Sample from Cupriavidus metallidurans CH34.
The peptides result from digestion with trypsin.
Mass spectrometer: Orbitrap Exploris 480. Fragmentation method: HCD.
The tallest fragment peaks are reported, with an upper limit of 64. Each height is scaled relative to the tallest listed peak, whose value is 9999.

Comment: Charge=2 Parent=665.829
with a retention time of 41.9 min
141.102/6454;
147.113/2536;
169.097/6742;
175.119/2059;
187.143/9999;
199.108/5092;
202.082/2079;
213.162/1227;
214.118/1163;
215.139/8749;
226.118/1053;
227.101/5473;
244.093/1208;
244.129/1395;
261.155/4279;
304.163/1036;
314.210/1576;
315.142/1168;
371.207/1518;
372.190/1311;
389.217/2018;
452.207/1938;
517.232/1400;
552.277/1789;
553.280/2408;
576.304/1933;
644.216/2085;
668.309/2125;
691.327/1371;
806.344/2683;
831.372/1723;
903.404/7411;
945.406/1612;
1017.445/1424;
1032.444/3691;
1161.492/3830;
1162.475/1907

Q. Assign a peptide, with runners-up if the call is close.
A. TLVNPN(+0.98)DSNDLK
Certainty: 0.98

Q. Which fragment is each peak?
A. a2 187.14, b2 215.14, y8 903.40, y7 806.34, y1 147.11, int(PN(+0.98)DSND) 644.22, y8^2+ 452.21, y5 576.30, b3 314.21, y9 1017.45, y6 691.33

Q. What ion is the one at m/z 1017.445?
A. m/z 1017.445 represents y9, namely the last 9 residues (NPNDSNDLK), charge 1+.

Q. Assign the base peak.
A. Ion a2 is the peak at m/z 187.143: the first 2 residues (TL), charge 1+, minus CO.